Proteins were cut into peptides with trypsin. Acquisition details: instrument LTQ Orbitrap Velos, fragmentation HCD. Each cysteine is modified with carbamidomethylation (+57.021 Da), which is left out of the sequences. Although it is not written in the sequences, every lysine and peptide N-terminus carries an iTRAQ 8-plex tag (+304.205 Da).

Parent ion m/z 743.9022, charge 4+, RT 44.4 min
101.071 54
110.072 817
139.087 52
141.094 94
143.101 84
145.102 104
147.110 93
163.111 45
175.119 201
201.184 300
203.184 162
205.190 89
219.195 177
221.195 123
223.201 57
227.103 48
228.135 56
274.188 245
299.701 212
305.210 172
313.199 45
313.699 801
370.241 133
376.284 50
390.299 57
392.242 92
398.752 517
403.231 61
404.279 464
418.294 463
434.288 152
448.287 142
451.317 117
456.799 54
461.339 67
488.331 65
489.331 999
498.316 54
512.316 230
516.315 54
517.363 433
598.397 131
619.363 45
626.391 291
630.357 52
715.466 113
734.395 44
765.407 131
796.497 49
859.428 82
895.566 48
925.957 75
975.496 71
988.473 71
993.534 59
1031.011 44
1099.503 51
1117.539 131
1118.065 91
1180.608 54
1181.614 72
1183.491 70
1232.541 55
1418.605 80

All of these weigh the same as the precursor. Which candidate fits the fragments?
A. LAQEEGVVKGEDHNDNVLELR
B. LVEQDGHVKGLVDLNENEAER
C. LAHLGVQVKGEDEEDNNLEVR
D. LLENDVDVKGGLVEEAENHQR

Choice C (LAHLGVQVKGEDEEDNNLEVR). b and y ion matches: 3 for A, 3 for B, 22 for C and 2 for D.

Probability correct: 99%
Peak assignments: b2 489.331, immonium H 110.072, b3++ 313.699, b5++ 398.752, b1 418.294, b3 626.391, y2 274.188, b7++ 512.316, y1 175.119, cleaved tag 305.210, b6++ 448.287, b4++ 370.241, a3 598.397, y7 859.428, y12 1418.605, y13++ 925.957, y14++ 975.496, y8 988.473, a2 461.339, y3 403.231, a1 390.299, internal VQ 228.135, y10 1232.541, immonium Q 101.071, y4 516.315, y5 630.357, y9-H2O 1099.503, b5 796.497, b6 895.566, b12+++ 619.363, y15-NH3++ 1031.011, internal KGED 734.395